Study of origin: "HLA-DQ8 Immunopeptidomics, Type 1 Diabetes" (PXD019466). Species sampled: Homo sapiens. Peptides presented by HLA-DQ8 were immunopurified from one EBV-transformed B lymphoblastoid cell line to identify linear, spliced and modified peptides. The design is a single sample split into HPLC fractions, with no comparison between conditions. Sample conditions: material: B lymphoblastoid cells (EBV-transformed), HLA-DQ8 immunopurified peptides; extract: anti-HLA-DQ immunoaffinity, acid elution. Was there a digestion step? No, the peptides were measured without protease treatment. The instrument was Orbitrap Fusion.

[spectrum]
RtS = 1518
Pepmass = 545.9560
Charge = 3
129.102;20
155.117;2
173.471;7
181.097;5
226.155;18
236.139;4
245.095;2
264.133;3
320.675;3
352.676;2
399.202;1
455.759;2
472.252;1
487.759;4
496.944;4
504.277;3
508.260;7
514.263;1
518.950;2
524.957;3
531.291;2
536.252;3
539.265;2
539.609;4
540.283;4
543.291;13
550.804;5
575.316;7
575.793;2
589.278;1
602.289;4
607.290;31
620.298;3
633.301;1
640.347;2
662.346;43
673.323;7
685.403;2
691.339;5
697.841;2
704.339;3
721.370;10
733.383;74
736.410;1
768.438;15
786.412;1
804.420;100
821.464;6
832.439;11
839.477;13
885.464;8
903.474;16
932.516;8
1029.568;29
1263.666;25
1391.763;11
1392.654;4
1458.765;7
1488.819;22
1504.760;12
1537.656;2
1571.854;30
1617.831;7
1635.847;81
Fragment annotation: 804.420 is y8, 1635.847 is precursor, 733.383 is y7, 662.346 is y6, 607.290 is b5, 1029.568 is y10, 1263.666 is y12, 1488.819 is y14, 226.155 is PK internal, 903.474 is b8, 768.438 is b7-64, 543.291 is b5-64, 839.477 is b8-64, 1504.760 is b14, 1391.763 is y13, 832.439 is b7, 885.464 is b8-18, 932.516 is y9, 575.316 is y5, 508.260 is a4, 181.097 is b2-64, 550.804 is y11^2+, 496.944 is y14^3+, 487.759 is b9^2+, 540.283 is precursor-17^3+, 536.252 is b4, 704.339 is b6, 504.277 is y4, 352.676 is b6^2+, 685.403 is PKYAPK internal, 640.347 is b6-64, 245.095 is b2, 589.278 is b5-18, 472.252 is b4-64, 786.412 is y8-18
Assignment: M[+15.9949]PKYAPKAASARTDL, 99%
Modifications: oxidation on M1; Elemental formula: C71H118N20O22S; Monoisotopic mass: 1634.8450 Da; Precursor mass error: +0.7 ppm; Matched intensity: 80%; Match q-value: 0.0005; Residues whose order the peaks leave open: R12-D14